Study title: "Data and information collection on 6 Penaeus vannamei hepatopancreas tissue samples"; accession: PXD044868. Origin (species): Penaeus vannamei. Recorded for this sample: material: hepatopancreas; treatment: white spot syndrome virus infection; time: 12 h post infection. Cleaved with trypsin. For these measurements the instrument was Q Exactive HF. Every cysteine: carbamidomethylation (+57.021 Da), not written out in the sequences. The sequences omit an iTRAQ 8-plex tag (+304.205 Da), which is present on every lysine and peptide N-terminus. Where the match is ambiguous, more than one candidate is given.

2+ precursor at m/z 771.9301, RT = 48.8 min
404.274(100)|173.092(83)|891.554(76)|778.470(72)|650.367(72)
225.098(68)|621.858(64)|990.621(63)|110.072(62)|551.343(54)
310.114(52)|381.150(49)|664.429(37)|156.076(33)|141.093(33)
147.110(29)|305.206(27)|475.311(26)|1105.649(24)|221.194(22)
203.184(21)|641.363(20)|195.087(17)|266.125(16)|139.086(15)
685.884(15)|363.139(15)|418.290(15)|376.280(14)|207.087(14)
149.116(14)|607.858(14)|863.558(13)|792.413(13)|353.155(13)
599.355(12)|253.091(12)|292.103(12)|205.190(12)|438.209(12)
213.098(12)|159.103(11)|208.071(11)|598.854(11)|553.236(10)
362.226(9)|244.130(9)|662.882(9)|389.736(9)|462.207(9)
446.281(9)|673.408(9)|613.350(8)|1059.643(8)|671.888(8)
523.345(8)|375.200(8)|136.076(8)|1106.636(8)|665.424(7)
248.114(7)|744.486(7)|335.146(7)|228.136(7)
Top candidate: VFINLVDHGAPG [high, 99%]
Modifications: only the fixed ones
Formula: C64[13C]7H111N18[15N]O19
Calculated monoisotopic mass: 1541.8509 Da
Error: -3.4 ppm
Backbone bonds with an ion: 10 of 11
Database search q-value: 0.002
Source protein: legumain (C7M84_021505, A0A423S9E0)
Residues: 141-152
Taxon: Penaeus vannamei
Observed mass: 1541.846 Da
Termini: one end was not made by the enzyme
Residues the ladder does not order: P11-G12
Ions assigned:
404.274(100) = b1|173.092(83) = y2|891.554(76) = b5|778.470(72) = b4|650.367(72) = b9²⁺
225.098(68) = internal DH-CO|621.858(64) = b8²⁺|990.621(63) = b6|110.072(62) = immonium H|551.343(54) = b2
310.114(52) = internal DHG|381.150(49) = internal DHGA|664.429(37) = b3|156.076(33) = ?|141.093(33) = ?
147.110(29) = ?|305.206(27) = ?|475.311(26) = ?|1105.649(24) = b7|221.194(22) = ?
203.184(21) = ?|641.363(20) = b9-H2O²⁺|195.087(17) = internal HG|266.125(16) = internal HGA|139.086(15) = ?
685.884(15) = b10²⁺|363.139(15) = ?|418.290(15) = ?|376.280(14) = a1|207.087(14) = ?
149.116(14) = ?|607.858(14) = ?|863.558(13) = a5|792.413(13) = ?|353.155(13) = ?
599.355(12) = ?|253.091(12) = internal DH|292.103(12) = ?|205.190(12) = ?|438.209(12) = y5
213.098(12) = ?|159.103(11) = ?|208.071(11) = ?|598.854(11) = ?|553.236(10) = y6
362.226(9) = ?|244.130(9) = y3|662.882(9) = ?|389.736(9) = ?|462.207(9) = ?
446.281(9) = ?|673.408(9) = ?|613.350(8) = b8-NH3²⁺|1059.643(8) = ?|671.888(8) = ?
523.345(8) = a2|375.200(8) = internal FIN|136.076(8) = ?|1106.636(8) = ?|665.424(7) = ?
248.114(7) = ?|744.486(7) = ?|335.146(7) = ?|228.136(7) = ?